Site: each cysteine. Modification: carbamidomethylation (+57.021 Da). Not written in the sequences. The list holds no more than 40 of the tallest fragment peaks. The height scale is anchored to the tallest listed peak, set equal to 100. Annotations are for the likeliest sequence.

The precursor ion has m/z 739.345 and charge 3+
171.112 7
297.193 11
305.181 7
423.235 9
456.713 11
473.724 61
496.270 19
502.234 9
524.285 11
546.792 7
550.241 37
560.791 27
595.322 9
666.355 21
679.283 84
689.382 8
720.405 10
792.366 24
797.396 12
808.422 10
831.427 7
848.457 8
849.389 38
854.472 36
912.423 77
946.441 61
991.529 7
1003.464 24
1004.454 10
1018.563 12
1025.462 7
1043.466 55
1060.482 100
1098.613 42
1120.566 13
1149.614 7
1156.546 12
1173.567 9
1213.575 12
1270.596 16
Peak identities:
ion	m/z
y4+	550.241
y5+ +E	679.283
y6+ +I	792.366
y7+ +G	849.389
y8+ +P	946.441
y8++	473.724
y9+ +G	1003.464
y9++	502.234
y10+ +G	1060.482
y11+ +L	1173.567
b4+	423.235
b5+ +T	524.285
b6+ +A	595.322
b7+ +A	666.355
b8+ +M	797.396
b9+ +D	912.423
b9++	456.713
b10+ +M	1043.466
b11+ +L	1156.546
b12+ +G	1213.575
b13+ +G	1270.596
b10-H2O+	1025.462
int LG	171.112
Interpretation: TAIHTAAMDMLGGPGIESQCR (near certain)
Mods: only the fixed ones
Elemental formula: C90H150N28O31S3
Explained intensity: 74%
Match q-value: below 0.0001
From protein: Hydroxysteroid dehydrogenase-like protein 2 (HSDL2, Q6YN16)
Protein positions: 199-219
Protein's organism: Homo sapiens
Likely co-fragmented peptide: RLEAELAAHEPAIQGVLDTGK (3+, m/z 740.06): y3+ 305.181, y7+ 689.382, b8+ 854.472, b9+ 991.529, y11+ 1098.613, b10+ 1120.566

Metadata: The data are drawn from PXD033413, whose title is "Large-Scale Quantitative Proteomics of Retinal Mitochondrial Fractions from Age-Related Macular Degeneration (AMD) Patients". Organism: Homo sapiens. Enzyme used for proteolysis: trypsin. Data were collected on Orbitrap Fusion Lumos.